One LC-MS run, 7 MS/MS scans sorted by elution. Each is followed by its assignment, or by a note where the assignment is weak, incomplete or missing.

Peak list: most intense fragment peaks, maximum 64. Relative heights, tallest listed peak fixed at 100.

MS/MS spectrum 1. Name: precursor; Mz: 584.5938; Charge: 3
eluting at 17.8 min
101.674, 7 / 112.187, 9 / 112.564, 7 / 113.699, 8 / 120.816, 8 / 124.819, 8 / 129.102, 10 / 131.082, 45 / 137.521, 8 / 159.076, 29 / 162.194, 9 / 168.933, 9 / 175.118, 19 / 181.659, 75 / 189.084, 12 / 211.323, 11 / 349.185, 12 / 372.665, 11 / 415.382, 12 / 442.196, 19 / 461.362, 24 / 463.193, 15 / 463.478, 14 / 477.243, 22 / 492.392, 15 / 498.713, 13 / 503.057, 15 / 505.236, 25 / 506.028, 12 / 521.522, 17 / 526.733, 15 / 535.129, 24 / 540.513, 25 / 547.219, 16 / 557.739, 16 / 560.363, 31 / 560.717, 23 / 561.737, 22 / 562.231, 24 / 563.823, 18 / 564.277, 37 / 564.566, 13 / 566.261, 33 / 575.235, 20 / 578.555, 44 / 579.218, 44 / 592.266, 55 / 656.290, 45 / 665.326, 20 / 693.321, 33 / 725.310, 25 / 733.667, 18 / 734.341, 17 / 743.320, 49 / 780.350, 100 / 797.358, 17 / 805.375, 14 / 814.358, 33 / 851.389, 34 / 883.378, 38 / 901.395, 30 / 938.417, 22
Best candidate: SAPKEDDASAS(fo)TSQSSR
Match confidence: doubtful, 35%
Alternatives: SAPKEDDASASTS(fo)QSSR (doubtful, 30%); SAPKEDDASAST(fo)SQSSR (doubtful, 20%)
Organism: Mus musculus
Precursor neutral mass: 1750.760 Da
Fragment assignments (best match): 131.082 a(2); 159.076 b(2); 175.118 y(1); 349.185 y(3); 442.196 b(9)-H2O(2+); 477.243 y(4); 505.236 y(10)(2+); 564.277 y(5); 656.290 int PKEDDA; 665.326 y(6); 725.310 b(7)-H2O; 743.320 b(7); 780.350 y(7); 797.358 y(15)(2+); 814.358 b(8); 851.389 y(8); 883.378 b(9)-H2O; 901.395 b(9); 938.417 y(9)

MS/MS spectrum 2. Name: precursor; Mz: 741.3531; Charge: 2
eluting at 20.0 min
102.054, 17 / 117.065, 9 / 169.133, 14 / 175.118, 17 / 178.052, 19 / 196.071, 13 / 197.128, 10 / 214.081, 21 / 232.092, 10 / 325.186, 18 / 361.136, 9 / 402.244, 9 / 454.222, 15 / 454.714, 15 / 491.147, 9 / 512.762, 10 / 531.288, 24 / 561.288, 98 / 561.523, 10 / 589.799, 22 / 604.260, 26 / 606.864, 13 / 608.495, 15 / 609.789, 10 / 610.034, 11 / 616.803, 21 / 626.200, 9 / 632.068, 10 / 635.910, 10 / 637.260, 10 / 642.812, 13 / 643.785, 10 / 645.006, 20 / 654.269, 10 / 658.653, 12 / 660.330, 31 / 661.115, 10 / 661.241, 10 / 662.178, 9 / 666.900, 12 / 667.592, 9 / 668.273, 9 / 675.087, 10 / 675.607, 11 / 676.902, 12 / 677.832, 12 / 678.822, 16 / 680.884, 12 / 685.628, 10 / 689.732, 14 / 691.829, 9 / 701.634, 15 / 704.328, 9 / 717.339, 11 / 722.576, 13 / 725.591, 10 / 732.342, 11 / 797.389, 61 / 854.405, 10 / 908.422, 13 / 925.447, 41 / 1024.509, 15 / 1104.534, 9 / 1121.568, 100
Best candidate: (cam)-SSEPVQHEENIR
Match confidence: leaning, 70%
Precursor neutral mass: 1480.692 Da
Fragment assignments: 102.054 Imm-E; 117.065 a(1); 169.133 int PV-CO; 175.118 y(1); 197.128 int PV; 214.081 b(2)-H2O; 232.092 b(2); 325.186 int PVQ; 361.136 b(3); 402.244 y(3); 454.222 y(7)-H2O(2+); 454.714 y(7)-NH3(2+); 512.762 y(8)(2+); 531.288 y(4); 561.288 y(9)(2+); 616.803 y(10)-H2O(2+); 660.330 y(5); 732.342 precursor-H2O(2+); 797.389 y(6); 908.422 y(7)-NH3; 925.447 y(7); 1024.509 y(8); 1104.534 y(9)-NH3; 1121.568 y(9)

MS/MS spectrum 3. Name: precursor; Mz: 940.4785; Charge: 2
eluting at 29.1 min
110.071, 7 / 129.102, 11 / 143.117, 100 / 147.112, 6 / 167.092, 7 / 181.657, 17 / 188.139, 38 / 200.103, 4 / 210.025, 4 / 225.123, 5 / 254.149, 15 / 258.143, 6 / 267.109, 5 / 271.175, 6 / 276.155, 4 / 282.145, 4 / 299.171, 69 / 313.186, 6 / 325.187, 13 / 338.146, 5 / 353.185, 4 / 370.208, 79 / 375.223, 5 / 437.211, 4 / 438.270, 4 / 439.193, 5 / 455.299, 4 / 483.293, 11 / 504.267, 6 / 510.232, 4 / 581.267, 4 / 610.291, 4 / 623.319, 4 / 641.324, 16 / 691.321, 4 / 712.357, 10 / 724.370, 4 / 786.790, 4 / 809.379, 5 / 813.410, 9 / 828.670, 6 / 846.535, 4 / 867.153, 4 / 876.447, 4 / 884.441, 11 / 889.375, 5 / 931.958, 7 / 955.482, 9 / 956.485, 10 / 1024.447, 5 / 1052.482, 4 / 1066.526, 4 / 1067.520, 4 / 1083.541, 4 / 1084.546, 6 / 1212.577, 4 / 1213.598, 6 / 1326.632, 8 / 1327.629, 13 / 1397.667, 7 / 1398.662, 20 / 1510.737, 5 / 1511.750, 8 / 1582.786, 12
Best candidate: (cam)-LQALANEQAATAHEVEK
Match confidence: leaning, 70%
Precursor neutral mass: 1878.942 Da
Fragment assignments: 110.071 Imm-H; 129.102 y(1)-H2O; 143.117 a(1); 147.112 y(1); 200.103 int QA; 258.143 y(2)-H2O; 267.109 int HE; 271.175 a(2); 276.155 y(2); 282.145 b(2)-NH3; 299.171 b(2); 313.186 int QAL; 338.146 int AHE; 353.185 b(3)-NH3; 370.208 b(3); 375.223 y(3); 437.211 int AHEV; 439.193 int TAHE; 455.299 a(4); 483.293 b(4); 504.267 y(4); 623.319 y(5)-H2O; 641.324 y(5); 712.357 y(6); 813.410 y(7); 884.441 y(8); 931.958 precursor-NH3(2+); 955.482 y(9); 956.485 y(9) isotope; 1066.526 y(10)-NH3; 1067.520 y(10)-NH3 isotope; 1083.541 y(10); 1212.577 y(11); 1326.632 y(12); 1327.629 y(12) isotope; 1397.667 y(13); 1510.737 y(14); 1511.750 y(14) isotope

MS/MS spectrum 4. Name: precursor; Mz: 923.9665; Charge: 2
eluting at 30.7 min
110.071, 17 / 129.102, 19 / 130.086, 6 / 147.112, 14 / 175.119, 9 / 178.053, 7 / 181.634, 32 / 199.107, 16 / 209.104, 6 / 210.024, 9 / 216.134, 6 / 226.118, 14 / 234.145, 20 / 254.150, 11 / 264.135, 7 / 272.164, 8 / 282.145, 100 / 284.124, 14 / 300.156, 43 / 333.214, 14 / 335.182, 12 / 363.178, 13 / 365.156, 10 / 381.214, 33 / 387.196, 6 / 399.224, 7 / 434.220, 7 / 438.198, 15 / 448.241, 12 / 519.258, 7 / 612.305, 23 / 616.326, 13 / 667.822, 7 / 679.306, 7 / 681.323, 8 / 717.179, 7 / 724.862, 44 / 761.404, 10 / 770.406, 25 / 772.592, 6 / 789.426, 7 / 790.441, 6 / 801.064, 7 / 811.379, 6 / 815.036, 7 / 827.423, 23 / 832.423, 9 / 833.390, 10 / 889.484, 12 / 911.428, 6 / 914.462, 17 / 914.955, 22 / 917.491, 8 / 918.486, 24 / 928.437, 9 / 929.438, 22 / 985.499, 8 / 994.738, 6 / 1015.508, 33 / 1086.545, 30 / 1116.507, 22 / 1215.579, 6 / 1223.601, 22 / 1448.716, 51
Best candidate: (fo)-VATVPQHATSGPGPADVSK
Match confidence: fairly confident, 90%
Molecular formula: C79H127N23O28
Monoisotopic mass: 1845.9221 Da
Precursor mass error: -2.0 ppm
Backbone bonds with an ion: 14 of 18
Organism: Mus musculus
Precursor neutral mass: 1845.918 Da
Fragment assignments: 110.071 Imm-H; 129.102 y(1)-H2O; 130.086 y(1)-NH3; 147.112 y(1); 199.107 b(2); 209.104 int HA; 216.134 y(2)-H2O; 226.118 int PQ; 234.145 y(2); 272.164 a(3); 282.145 b(3)-H2O; 284.124 int PAD; 300.156 b(3); 333.214 y(3); 363.178 int PQH; 381.214 b(4)-H2O; 399.224 b(4); 438.198 int PGPAD; 448.241 y(4); 612.305 y(13)(2+); 616.326 y(6); 667.822 y(14)-NH3(2+); 724.862 y(15)(2+); 761.404 b(7); 770.406 y(8); 827.423 y(9); 832.423 b(8); 914.462 y(10); 914.955 precursor-H2O(2+); 1015.508 y(11); 1086.545 y(12); 1223.601 y(13); 1448.716 y(15)

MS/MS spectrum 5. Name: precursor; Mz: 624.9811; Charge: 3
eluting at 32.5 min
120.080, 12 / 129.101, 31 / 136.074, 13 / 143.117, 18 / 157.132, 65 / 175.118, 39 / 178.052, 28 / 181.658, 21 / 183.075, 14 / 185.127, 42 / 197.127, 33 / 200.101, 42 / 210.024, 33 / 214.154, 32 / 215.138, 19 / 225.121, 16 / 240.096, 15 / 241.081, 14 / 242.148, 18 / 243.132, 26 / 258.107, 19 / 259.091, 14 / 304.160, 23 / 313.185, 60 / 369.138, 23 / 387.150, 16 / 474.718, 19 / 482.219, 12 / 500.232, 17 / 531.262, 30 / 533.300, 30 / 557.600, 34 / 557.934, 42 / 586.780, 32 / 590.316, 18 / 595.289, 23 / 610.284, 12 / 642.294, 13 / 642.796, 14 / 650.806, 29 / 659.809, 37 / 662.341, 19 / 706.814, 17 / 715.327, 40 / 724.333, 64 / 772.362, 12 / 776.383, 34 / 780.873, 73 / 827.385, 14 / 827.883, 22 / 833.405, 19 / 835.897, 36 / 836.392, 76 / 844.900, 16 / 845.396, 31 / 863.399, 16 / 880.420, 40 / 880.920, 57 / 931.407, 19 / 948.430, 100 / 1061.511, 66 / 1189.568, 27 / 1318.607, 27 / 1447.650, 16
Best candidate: IAQLEEQLD(cam)NETKER
Match confidence: leaning, 70%
Precursor neutral mass: 1871.921 Da
Fragment assignments: 157.132 a(2); 175.118 y(1); 185.127 b(2); 200.101 int AQ; 214.154 int QL-CO; 215.138 int LE-CO; 225.121 int LE-H2O; 240.096 int EQ-H2O; 241.081 int EE-H2O; 242.148 int QL; 243.132 int LE; 258.107 int EQ; 259.091 int EE; 304.160 y(2); 313.185 b(3); 369.138 int EEQ-H2O; 387.150 int EEQ; 474.718 y(7)(2+); 500.232 int QLEE; 531.262 y(8)(2+); 533.300 y(4); 586.780 y(9)-NH3(2+); 595.289 y(9)(2+); 650.806 y(10)-H2O(2+); 659.809 y(10)(2+); 662.341 y(5); 715.327 y(11)-H2O(2+); 724.333 y(11)(2+); 772.362 y(12)-NH3(2+); 776.383 y(6); 780.873 y(12)(2+); 835.897 y(13)-H2O(2+); 836.392 y(13)-NH3(2+); 844.900 y(13)(2+); 845.396 y(13)(2+) isotope; 880.420 y(14)(2+); 880.920 y(14)(2+) isotope; 931.407 y(7)-NH3; 948.430 y(7); 1061.511 y(8); 1189.568 y(9); 1318.607 y(10); 1447.650 y(11)

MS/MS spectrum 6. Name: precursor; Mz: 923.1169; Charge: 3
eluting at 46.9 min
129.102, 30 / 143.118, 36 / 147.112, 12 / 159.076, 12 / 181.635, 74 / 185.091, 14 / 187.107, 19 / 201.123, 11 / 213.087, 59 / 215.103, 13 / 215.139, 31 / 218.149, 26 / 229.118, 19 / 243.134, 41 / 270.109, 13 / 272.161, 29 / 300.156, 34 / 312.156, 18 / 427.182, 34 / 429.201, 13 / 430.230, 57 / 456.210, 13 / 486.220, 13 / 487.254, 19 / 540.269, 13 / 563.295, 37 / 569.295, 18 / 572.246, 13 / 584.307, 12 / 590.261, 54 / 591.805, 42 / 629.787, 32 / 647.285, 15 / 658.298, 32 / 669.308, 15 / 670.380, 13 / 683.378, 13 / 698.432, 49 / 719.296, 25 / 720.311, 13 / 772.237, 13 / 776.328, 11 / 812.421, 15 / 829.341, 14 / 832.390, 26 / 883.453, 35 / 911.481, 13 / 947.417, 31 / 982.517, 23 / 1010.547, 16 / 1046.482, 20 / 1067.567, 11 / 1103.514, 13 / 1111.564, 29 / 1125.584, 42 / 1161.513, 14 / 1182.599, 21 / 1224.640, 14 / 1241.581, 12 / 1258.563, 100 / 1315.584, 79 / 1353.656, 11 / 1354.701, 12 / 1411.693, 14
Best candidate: none found
Precursor neutral mass: 2766.329 Da

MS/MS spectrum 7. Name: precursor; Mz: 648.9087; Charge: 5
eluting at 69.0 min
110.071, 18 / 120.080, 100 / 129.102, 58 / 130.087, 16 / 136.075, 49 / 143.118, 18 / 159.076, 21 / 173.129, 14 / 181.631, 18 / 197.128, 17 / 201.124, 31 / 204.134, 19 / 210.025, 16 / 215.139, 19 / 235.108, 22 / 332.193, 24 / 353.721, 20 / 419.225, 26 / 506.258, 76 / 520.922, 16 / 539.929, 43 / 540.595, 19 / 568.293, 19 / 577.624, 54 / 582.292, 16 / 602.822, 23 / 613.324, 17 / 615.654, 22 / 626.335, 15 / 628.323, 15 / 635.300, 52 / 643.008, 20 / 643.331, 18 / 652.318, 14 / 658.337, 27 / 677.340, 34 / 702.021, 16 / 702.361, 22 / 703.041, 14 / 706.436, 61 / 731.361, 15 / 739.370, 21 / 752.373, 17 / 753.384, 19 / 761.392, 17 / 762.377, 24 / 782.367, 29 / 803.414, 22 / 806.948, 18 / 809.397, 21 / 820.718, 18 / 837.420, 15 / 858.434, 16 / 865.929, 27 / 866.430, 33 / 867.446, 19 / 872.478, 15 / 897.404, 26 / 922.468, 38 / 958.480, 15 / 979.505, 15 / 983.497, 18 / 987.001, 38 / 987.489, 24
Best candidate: M(ox)RLEKEIETYH(cam)NLLEGGQEDFESSGAGK
Match confidence: tentative, 40%
Alternatives: M(ox)RLEKEIE(cam)TYHNLLEGGQEDFESSGAGK (doubtful, 25%)
Precursor neutral mass: 3239.507 Da
Fragment assignments (best match): 110.071 Imm-H; 120.080 Imm-F; 129.102 y(1)-H2O; 130.087 y(1)-NH3; 136.075 Imm-Y; 204.134 y(2); 332.193 y(4); 419.225 y(5); 506.258 y(6); 539.929 b(12)(3+); 577.624 b(13)(3+); 635.300 y(7); 658.337 b(15)(3+); 677.340 b(16)(3+); 752.373 b(11)(2+); 782.367 y(8); 803.414 b(6); 809.397 b(12)(2+); 865.929 b(13)(2+); 866.430 b(13)(2+) isotope; 897.404 y(9); 922.468 b(14)(2+); 987.001 b(15)(2+)

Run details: Taxonomy: Mus musculus. Recorded for this sample: material: keratinocytes; genotype: Cre-inducible TurboID-MAP3K1 transgenic. Protease used: trypsin. The instrument was Orbitrap Eclipse, and the fragmentation method was HCD.